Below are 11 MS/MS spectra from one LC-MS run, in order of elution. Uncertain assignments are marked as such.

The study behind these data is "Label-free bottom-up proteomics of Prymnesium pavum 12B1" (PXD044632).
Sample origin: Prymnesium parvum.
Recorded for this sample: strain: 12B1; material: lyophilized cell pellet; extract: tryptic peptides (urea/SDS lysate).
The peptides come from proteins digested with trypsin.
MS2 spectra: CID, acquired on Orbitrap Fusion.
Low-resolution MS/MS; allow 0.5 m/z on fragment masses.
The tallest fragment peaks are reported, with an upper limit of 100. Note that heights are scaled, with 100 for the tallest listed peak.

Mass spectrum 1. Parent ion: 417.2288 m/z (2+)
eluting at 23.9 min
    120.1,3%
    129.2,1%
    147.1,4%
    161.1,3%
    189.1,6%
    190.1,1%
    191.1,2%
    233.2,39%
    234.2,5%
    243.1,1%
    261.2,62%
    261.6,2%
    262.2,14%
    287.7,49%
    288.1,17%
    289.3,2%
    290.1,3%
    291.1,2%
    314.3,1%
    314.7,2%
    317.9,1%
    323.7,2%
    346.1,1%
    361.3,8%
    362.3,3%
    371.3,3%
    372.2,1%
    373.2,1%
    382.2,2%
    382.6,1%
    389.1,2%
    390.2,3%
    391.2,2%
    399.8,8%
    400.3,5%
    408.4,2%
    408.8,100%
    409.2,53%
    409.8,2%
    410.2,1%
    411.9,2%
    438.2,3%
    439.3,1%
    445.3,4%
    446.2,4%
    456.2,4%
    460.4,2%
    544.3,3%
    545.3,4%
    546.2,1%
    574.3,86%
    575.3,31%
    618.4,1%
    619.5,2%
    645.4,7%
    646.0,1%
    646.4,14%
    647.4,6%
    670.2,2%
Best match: GMTVQGLK (20%); else GMTVVQAK (15%); else something else (65%)
Measured neutral mass: 832.443 Da
Fragment ions for the first candidate: {"574.3": "b6", "575.3": "b6 isotope", "645.4": "y6", "189.1": "b2", "147.1": "y1", "445.3": "y4", "161.1": "a2", "544.3": "y5", "290.1": "b3", "371.3": "b4-H2O", "389.1": "b4", "408.4": "p-H2O^2+"}

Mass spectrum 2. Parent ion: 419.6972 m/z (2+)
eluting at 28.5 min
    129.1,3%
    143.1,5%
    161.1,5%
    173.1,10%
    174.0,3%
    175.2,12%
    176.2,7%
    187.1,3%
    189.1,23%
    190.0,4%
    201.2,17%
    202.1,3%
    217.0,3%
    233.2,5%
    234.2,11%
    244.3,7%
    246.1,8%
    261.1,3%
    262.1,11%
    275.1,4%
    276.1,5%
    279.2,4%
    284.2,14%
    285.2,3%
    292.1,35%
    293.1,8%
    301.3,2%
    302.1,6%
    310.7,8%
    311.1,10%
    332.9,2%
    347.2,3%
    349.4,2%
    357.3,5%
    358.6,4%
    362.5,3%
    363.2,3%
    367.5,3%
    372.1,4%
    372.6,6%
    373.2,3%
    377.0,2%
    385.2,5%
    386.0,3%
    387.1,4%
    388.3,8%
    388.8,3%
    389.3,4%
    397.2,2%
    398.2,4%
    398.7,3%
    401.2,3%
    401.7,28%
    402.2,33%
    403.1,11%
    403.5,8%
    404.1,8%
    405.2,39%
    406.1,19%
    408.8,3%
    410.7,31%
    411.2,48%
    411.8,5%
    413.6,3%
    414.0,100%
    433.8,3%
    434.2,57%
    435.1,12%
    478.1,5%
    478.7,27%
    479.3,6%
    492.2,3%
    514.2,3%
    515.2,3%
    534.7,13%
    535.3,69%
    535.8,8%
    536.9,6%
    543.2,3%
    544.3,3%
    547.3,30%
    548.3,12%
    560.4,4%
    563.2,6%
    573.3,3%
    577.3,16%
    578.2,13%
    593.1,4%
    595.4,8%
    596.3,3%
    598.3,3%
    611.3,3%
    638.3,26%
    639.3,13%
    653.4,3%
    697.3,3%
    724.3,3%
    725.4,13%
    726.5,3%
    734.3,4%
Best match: unassigned
Measured neutral mass: 837.380 Da

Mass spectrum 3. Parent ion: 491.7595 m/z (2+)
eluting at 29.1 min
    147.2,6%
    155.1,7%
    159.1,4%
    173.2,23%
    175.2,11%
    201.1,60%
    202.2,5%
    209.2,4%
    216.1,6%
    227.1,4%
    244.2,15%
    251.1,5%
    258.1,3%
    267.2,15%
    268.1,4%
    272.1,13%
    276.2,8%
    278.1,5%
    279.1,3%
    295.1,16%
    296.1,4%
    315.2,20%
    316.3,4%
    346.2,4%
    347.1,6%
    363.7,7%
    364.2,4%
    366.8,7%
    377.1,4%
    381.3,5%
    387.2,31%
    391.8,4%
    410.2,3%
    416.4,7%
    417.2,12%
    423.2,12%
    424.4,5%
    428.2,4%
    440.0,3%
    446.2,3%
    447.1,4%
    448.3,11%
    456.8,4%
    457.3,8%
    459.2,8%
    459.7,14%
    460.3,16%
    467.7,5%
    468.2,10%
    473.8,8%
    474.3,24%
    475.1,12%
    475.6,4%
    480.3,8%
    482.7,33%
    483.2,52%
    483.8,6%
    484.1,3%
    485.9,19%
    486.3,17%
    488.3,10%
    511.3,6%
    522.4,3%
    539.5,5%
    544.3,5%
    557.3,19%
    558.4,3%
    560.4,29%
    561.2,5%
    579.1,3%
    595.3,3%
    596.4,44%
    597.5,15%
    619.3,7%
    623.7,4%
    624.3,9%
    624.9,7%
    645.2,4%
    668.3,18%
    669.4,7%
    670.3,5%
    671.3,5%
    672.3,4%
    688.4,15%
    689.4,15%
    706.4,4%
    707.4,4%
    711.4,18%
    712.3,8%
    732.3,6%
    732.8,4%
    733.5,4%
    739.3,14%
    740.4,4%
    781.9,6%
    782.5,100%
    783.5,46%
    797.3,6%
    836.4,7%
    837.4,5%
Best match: AEADPALAPK (90%)
Explained intensity: 45%
Measured neutral mass: 981.504 Da
Fragment ions: {"782.5": "y8", "201.1": "b2", "483.2": "p-H2O^2+", "783.5": "y8 isotope", "596.4": "y6", "387.2": "b4", "173.2": "a2", "315.2": "y3", "711.4": "y7", "668.3": "b7", "597.5": "y6 isotope", "244.2": "y2 or a3", "739.3": "b8", "272.1": "b3", "712.3": "y7 isotope", "836.4": "b9", "669.4": "b7 isotope", "147.2": "y1", "740.4": "b8 isotope", "410.2": "y4-H2O"}

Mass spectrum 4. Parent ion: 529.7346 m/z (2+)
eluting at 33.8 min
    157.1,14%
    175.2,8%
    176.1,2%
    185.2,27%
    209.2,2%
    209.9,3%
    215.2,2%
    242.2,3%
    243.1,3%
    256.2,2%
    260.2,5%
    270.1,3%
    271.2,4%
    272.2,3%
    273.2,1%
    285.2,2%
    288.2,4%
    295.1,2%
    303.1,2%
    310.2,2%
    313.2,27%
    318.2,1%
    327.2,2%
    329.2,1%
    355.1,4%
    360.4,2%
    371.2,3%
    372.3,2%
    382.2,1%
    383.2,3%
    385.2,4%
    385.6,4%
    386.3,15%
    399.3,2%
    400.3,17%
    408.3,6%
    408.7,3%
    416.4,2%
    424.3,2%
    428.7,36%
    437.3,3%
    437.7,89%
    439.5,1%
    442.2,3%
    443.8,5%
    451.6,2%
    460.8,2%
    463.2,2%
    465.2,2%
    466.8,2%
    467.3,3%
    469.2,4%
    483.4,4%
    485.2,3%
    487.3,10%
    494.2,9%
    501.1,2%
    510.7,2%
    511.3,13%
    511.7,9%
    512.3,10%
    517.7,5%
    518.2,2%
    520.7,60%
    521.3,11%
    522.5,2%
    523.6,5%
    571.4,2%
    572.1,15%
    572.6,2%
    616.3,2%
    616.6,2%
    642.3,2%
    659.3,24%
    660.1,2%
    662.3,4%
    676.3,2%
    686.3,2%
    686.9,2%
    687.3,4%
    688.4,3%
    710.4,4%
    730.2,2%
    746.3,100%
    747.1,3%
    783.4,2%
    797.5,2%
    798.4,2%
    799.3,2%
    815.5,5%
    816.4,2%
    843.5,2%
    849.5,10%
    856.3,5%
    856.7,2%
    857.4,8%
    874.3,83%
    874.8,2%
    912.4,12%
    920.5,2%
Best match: no reliable match
Measured neutral mass: 1057.455 Da

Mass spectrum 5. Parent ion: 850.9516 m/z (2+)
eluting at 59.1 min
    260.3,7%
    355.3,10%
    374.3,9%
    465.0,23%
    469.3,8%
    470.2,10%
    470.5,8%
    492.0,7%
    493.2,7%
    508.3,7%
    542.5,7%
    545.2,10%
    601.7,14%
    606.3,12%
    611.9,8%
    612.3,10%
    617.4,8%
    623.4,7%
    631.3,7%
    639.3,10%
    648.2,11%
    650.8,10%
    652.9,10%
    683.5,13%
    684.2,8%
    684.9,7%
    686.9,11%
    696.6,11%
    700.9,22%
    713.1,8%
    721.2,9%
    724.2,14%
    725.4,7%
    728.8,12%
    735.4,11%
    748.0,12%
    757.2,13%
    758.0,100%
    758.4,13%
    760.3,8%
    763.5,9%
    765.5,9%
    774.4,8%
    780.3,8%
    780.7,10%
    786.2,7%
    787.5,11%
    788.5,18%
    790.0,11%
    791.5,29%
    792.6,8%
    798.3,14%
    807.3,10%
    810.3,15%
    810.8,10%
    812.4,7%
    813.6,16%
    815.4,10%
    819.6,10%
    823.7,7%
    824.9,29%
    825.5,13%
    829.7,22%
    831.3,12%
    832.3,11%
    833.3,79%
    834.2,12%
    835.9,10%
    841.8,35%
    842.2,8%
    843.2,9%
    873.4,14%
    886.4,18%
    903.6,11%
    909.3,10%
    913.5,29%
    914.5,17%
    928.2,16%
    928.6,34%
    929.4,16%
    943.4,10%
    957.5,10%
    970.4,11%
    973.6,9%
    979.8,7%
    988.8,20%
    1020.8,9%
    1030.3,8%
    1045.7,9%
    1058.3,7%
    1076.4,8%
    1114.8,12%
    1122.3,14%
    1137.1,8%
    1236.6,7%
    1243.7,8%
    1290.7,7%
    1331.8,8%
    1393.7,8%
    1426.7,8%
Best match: no confident match
Measured neutral mass: 1699.889 Da

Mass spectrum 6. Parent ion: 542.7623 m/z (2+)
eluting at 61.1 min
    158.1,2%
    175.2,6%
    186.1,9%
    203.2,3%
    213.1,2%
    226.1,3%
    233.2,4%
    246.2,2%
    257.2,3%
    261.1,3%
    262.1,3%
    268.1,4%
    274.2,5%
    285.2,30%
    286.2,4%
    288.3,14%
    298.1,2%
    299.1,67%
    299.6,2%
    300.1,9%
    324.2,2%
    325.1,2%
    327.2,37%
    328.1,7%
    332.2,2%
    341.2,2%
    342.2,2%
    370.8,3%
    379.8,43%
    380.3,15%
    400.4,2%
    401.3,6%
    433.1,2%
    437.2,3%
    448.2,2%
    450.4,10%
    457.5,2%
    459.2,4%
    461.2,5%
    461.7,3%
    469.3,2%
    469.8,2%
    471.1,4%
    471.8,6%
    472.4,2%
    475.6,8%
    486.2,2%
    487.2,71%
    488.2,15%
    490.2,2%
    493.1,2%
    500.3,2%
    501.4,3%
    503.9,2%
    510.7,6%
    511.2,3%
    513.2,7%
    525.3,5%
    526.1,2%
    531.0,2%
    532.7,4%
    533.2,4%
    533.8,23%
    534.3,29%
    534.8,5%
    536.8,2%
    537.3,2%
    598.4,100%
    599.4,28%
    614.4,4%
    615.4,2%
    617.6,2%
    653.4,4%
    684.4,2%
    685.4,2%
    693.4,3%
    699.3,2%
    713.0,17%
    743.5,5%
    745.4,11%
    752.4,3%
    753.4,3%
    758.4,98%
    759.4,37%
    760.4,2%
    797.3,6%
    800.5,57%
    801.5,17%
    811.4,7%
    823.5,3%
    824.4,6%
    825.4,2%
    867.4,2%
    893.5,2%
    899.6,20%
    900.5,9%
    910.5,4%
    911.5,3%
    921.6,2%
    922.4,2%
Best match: unknown
Measured neutral mass: 1083.510 Da

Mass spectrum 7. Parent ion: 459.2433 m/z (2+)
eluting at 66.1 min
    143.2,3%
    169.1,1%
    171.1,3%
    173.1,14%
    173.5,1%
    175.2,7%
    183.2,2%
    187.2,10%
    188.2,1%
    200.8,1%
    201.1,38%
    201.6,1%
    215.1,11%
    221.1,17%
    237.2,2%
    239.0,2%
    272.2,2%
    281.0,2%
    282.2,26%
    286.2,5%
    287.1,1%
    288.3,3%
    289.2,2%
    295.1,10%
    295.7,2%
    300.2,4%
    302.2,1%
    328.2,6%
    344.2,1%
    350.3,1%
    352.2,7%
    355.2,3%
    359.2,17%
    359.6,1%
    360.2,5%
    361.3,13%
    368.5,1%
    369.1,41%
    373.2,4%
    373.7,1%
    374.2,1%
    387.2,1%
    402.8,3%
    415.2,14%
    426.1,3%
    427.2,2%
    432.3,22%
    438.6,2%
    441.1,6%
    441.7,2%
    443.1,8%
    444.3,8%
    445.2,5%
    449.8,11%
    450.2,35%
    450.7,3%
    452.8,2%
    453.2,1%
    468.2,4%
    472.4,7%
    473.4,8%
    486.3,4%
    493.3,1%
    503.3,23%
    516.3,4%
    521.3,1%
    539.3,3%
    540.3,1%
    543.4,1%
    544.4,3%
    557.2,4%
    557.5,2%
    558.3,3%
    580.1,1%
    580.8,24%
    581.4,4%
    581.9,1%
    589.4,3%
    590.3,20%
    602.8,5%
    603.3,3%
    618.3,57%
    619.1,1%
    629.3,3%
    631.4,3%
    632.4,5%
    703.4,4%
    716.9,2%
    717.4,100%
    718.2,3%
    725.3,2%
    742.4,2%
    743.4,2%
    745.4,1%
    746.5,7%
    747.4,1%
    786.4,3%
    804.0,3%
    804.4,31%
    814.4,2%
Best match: ISSAWTPR (80%); else something else (20%)
Measured neutral mass: 916.472 Da
Fragment ions: {"717.4": "y6", "201.1": "b2", "450.2": "p-H2O^2+", "804.4": "y7", "359.2": "b4", "173.1": "a2", "175.2": "y1", "373.2": "y3", "355.2": "y3-H2O", "288.3": "b3", "718.2": "y6 isotope", "786.4": "y7-H2O", "725.3": "b7-H2O", "743.4": "b7", "183.2": "b2-H2O", "272.2": "y2"}

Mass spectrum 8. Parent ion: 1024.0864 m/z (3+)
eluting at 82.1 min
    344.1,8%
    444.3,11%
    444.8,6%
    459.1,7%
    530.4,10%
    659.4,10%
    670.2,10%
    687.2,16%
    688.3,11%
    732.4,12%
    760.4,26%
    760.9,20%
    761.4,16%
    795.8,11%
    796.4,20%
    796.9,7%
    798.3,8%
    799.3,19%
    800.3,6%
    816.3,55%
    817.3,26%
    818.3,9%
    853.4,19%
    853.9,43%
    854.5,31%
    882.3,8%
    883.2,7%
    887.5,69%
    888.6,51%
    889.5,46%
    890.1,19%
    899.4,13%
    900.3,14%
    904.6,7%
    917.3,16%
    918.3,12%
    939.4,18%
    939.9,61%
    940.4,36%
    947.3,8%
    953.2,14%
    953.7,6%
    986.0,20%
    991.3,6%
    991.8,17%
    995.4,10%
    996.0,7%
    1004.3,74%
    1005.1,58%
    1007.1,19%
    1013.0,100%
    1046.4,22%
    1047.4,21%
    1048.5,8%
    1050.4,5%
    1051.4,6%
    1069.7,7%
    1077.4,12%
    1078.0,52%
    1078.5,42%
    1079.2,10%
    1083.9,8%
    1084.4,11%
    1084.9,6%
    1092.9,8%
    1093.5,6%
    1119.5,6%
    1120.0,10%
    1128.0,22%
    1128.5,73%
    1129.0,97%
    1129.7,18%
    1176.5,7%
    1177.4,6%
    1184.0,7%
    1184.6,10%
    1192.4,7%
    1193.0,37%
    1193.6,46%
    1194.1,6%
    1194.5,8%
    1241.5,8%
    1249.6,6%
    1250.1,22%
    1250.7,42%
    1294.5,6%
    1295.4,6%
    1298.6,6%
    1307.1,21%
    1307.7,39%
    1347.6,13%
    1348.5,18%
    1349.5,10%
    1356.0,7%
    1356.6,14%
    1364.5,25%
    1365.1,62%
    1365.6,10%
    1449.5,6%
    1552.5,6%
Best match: unassigned
Measured neutral mass: 3069.237 Da

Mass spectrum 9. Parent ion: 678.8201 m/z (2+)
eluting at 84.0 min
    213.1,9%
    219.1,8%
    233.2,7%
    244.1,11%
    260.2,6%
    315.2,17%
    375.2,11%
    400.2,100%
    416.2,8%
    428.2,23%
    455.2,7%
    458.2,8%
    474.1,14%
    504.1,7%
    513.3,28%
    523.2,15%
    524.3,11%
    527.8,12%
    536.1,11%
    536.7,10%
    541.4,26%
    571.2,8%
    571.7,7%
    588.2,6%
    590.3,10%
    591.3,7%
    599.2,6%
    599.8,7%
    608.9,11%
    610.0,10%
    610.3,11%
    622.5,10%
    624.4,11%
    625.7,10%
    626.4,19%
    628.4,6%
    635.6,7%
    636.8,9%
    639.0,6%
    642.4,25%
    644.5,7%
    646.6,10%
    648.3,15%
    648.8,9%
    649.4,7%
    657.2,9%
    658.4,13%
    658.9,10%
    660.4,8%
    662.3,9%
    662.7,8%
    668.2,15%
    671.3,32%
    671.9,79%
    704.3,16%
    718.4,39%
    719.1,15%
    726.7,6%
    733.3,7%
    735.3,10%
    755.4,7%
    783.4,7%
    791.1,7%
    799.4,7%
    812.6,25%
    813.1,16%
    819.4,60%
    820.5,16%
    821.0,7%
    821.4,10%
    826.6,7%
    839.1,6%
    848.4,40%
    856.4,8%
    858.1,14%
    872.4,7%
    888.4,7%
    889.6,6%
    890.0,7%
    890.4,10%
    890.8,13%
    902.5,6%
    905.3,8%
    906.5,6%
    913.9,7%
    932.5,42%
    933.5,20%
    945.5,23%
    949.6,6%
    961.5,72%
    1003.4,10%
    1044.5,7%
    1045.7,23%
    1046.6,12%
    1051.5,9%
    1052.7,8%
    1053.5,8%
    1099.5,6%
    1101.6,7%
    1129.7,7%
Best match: not identified
Measured neutral mass: 1355.626 Da

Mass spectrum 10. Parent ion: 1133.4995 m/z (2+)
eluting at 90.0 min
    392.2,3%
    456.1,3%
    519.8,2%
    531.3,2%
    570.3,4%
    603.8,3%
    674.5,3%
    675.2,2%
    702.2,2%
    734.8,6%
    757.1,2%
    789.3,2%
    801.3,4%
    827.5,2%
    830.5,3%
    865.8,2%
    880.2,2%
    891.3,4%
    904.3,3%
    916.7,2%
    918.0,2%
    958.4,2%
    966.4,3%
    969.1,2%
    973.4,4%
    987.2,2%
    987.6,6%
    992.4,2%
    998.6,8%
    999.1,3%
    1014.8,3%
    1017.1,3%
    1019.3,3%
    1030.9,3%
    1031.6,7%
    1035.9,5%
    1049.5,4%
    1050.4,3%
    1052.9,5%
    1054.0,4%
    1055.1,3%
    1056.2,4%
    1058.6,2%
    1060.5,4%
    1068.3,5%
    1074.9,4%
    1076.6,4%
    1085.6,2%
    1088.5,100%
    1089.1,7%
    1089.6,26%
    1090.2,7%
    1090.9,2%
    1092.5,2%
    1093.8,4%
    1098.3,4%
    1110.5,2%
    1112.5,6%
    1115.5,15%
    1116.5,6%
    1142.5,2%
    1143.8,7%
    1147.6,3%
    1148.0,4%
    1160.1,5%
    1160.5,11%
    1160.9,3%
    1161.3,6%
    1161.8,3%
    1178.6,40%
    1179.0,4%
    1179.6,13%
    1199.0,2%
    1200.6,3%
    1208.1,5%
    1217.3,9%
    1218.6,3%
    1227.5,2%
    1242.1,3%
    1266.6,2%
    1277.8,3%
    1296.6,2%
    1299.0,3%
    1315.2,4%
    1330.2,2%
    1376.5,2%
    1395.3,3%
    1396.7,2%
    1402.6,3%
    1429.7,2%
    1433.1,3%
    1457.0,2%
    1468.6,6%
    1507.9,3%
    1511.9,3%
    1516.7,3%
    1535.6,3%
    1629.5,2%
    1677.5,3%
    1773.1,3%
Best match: GFTGVSC[Carbamidomethyl]NLLEPPC[Carbamidomethyl]PASC[Carbamidomethyl]SGR (75%); else something else (25%)
Measured neutral mass: 2264.984 Da
Fragment ions: {"1088.5": "y10", "1178.6": "b11", "1160.5": "b11-H2O", "1217.3": "y11", "1049.5": "b10", "1050.4": "b10 isotope", "531.3": "b6-H2O"}

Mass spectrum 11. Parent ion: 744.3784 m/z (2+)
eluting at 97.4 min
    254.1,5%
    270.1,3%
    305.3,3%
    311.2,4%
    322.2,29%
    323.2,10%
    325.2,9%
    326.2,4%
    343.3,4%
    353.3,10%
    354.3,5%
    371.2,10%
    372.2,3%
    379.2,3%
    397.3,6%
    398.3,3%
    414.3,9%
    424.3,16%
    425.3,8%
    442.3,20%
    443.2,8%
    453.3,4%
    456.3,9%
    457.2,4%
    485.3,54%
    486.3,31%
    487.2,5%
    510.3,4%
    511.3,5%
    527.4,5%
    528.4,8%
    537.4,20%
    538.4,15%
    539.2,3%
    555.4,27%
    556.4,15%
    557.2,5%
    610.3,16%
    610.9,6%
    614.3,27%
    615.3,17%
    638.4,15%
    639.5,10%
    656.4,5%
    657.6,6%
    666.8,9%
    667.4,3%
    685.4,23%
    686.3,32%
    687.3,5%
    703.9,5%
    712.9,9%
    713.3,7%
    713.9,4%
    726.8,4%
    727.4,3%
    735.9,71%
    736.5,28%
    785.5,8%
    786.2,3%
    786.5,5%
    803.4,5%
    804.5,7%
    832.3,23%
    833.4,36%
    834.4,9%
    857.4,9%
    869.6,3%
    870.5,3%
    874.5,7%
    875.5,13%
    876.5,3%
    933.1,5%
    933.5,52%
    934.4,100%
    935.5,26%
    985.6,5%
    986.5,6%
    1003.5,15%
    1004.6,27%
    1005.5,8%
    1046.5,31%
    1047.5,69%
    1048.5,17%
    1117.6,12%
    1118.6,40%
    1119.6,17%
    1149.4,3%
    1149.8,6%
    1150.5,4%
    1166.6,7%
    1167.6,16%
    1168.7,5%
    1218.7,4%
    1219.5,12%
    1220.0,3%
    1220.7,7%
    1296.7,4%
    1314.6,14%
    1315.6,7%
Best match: not identified
Measured neutral mass: 1486.742 Da